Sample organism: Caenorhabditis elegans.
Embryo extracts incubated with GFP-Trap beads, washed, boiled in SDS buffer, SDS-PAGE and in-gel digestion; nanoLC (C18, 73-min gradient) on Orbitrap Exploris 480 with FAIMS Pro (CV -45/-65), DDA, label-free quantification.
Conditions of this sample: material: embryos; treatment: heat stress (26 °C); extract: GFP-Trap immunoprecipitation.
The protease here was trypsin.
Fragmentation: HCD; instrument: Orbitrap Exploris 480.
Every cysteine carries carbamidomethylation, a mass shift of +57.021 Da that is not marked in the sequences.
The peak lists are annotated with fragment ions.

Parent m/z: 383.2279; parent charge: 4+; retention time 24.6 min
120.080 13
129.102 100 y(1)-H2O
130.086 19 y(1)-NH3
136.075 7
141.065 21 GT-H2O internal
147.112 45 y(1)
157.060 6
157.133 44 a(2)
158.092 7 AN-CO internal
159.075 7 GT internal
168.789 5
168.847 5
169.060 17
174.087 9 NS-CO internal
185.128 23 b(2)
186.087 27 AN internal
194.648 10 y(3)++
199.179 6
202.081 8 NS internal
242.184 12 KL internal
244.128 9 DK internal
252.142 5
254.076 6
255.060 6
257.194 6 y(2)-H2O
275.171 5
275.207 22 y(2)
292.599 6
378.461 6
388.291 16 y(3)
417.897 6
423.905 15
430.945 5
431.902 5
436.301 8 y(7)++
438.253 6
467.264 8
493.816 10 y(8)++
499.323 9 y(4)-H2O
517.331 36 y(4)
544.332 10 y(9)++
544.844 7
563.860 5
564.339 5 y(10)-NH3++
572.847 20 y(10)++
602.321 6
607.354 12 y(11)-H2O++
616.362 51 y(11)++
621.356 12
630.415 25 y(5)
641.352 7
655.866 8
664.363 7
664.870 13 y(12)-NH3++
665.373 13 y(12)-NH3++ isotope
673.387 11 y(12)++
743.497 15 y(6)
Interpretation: LANSGTDKLIELKK
Assignment confidence: 99%
Mods: none; Chemical formula: C67H120N18O22; Calculated mass: 1528.8825 Da; Precursor mass error: +0.0 ppm; Matched intensity: 77%; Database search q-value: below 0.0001; Protein match: Structural maintenance of chromosomes protein 4 (smc-4, Q20060); Position in protein: 518-531; Taxon: Caenorhabditis elegans; Precursor neutral mass: 1528.882 Da; Stretches of unproven order: L1-A2